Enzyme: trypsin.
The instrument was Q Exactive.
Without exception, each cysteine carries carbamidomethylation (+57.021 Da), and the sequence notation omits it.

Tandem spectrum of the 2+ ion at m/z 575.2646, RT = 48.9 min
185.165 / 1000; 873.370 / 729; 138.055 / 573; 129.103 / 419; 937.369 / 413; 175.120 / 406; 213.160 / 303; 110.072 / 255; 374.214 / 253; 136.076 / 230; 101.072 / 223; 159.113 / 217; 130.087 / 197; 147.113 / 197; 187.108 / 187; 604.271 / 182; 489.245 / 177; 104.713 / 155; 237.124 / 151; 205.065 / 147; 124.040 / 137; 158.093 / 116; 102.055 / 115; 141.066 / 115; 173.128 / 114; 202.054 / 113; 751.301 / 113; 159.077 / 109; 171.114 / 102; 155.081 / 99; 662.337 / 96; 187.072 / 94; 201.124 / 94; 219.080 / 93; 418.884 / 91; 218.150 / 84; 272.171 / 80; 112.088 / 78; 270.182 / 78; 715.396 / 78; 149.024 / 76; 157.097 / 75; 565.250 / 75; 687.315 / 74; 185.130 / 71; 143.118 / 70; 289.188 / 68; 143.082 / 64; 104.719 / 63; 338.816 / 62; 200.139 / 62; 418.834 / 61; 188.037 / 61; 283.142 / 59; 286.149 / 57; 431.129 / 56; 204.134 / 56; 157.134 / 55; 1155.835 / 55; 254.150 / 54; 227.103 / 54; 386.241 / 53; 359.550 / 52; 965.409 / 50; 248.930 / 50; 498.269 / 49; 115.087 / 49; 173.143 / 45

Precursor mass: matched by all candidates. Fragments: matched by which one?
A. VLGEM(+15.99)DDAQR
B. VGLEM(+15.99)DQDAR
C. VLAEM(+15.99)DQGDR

Answer: A
Matched b and y ions stand at 8 for A, 6 for B and 3 for C.

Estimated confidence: 0.99
Matched peaks: a2 185.165, y8-CH4SO 873.370, y8 937.369, y1 175.120, b2 213.160, y3 374.214, imm. Q 101.072, y5 604.271, y4 489.245, y1-NH3 158.093, imm. E 102.055, y6 751.301, imm. R-NH3 112.088, b3 270.182, y2-NH3 286.149